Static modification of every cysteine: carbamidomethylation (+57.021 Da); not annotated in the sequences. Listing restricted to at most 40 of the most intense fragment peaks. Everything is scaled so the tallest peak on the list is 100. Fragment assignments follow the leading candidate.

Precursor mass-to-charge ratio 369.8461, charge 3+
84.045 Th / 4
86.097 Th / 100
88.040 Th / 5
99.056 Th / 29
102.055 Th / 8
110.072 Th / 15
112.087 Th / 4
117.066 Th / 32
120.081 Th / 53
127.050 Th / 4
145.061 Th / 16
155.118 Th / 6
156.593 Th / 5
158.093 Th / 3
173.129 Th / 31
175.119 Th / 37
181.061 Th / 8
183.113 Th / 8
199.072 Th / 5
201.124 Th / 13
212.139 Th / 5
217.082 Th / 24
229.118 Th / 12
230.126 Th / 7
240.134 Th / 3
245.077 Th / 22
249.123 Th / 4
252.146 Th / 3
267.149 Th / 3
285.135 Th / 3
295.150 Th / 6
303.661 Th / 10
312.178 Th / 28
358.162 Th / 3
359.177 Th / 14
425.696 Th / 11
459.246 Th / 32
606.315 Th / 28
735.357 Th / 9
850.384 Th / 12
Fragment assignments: y1 (175.119); y2 (312.178); y2++ (156.593); y3 (459.246); y3++ (230.126); y4 (606.315); y4++ (303.661); y5 (735.357); y6 (850.384); y6++ (425.696); b2 (145.061); y1-NH3 (158.093); y2-NH3 (295.150); y5-H2O++ (359.177); b2-H2O (127.050); b3-H2O (240.134); a2 (117.066); int(SL-CO) (173.129); int(SL-H2O) (183.113); int(SL) (201.124); int(DE-CO) (217.082); int(LD) (229.118); int(DE) (245.077); int(FH) (285.135); int(LDE) (358.162); imm E-H2O (84.045); imm L/I (86.097); imm D (88.040); imm E (102.055); imm H (110.072); imm R-NH3 (112.087); imm F (120.081)
ID: GSLDEFFHR (near certain, 99%)
Mass error: +1.8 ppm
Matched intensity: 90%
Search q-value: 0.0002
Neutral mass: 1106.516 Da

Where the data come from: Origin (species): Sus scrofa domesticus. The digest was prepared with trypsin. The measurements used Q Exactive HF as the mass spectrometer and HCD for fragmentation.